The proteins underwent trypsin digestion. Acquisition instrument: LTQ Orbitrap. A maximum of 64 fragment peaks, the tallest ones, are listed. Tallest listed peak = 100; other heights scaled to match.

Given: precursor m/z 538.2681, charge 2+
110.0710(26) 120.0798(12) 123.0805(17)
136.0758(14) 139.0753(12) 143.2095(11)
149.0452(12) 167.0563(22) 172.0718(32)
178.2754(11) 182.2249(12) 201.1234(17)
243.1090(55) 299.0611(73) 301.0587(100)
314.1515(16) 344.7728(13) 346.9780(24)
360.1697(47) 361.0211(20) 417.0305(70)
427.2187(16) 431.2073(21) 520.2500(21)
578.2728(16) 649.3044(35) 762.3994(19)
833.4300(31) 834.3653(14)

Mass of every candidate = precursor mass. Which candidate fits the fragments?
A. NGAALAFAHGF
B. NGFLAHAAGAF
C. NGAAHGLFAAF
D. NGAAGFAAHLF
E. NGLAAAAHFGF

A; NGAALAFAHGF.

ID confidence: confident, 99%
Peak labels:
m/z 360.1697: y3
m/z 431.2073: y4
m/z 578.2728: y5
m/z 649.3044: y6
m/z 762.3994: y7
m/z 833.4300: y8
m/z 172.0718: b2
m/z 243.1090: b3
m/z 314.1515: b4
m/z 427.2187: b9++
m/z 110.0710: immonium H
m/z 120.0798: immonium F